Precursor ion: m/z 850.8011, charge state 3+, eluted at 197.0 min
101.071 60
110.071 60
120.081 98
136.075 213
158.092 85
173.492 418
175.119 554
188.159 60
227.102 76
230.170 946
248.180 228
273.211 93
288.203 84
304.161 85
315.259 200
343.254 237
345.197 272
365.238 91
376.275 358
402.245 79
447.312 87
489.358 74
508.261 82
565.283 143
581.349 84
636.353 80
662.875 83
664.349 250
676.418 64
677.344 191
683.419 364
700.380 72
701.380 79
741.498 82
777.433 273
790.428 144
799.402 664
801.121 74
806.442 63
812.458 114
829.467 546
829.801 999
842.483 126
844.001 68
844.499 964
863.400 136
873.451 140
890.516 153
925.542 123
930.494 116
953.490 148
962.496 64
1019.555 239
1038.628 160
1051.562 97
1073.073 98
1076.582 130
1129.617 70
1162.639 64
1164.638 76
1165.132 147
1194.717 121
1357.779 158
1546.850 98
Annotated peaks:
y1 +R 175.119
y2 +I 288.203
y6 741.498
y9 +YEE 1162.639
y12^2 +PAK(+229.16) 844.499
b1 +(+229.16)-L 343.254
b5 863.400
y1-NH3 158.092
b5-CH4SO 799.402
a1 315.259
p-CH4SO^3 829.467
Imm-Q 101.071
Imm-Y 136.075
intact tag 230.170
p-CH4SO^3 M+1 829.801
Sequence: (+229.16)-LM(+15.99)EEDPAK(+229.16)YEELLQVIR
Probability correct: 90%
Chemical formula: C108[13C]8H190N24[15N]2O35S
Calculated mass: 2549.3817 Da
Mass error: -0.1 ppm
Intensity explained: 47%
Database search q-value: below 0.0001

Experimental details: The specimen is from Sus scrofa domesticus. Conditions of this sample: strain: Large White; material: myocardial tissue. Enzymatic digestion was performed using trypsin. How were the spectra acquired? On Orbitrap Fusion, using HCD.